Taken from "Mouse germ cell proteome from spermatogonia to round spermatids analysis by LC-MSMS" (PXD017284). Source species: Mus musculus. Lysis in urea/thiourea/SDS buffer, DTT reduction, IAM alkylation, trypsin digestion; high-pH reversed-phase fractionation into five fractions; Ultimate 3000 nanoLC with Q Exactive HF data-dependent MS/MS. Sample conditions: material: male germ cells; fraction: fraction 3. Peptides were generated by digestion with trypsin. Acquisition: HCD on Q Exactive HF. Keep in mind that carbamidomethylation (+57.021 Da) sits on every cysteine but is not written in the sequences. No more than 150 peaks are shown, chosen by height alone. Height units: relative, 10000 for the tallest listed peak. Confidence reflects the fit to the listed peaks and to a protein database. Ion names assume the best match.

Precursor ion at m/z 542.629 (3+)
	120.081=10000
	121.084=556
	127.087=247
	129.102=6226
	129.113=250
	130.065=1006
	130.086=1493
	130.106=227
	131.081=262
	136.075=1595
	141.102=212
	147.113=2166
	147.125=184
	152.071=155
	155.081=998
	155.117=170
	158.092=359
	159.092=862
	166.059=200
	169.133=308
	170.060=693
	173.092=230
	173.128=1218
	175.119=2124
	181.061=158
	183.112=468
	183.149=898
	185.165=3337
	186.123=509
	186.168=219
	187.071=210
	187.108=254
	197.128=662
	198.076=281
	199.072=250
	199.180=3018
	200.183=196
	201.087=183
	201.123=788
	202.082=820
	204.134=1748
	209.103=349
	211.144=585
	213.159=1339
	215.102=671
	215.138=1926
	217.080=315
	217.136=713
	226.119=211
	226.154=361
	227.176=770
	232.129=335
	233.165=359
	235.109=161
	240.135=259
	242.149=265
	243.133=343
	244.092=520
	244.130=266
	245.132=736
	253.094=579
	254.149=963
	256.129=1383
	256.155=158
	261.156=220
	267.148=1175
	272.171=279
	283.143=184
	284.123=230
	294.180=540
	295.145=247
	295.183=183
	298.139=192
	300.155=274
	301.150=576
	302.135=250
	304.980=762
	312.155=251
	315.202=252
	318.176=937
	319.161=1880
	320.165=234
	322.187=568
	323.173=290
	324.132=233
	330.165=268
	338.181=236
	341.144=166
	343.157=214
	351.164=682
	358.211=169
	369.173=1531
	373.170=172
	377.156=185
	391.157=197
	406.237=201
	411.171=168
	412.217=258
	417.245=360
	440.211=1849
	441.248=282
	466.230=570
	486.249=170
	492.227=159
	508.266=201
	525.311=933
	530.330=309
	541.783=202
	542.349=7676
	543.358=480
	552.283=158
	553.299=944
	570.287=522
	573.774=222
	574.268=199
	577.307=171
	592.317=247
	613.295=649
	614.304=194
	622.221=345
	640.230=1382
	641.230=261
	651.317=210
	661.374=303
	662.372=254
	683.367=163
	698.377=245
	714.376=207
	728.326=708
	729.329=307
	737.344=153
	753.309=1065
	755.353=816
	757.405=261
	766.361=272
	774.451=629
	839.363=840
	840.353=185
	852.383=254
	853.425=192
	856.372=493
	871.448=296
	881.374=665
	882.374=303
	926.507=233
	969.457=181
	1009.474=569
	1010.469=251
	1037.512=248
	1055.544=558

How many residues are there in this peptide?
A total of 13 residues.

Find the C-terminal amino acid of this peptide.
Lysine [K].

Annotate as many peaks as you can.
147.113: y1
294.180: y2
441.248: y3
570.287: y4
698.377: y5
406.237: y6²⁺
926.507: y7
1055.544: y8
592.317: y9²⁺
243.133: b2
330.165: b3
129.102: y1-H2O
130.086: y1-NH3
552.283: y4-H2O
1037.512: y8-H2O
312.155: b3-H2O
683.367: b6-NH3
215.138: a2
373.170: int KED
120.081: immonium F
121.084: immonium F 13C
295.183: y2 13C

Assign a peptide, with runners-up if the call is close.
- LESLKEDIKEFFK (prob. 0.99)

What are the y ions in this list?
y1, y2, y3, y4, y5, y6, y7, y8 and y9.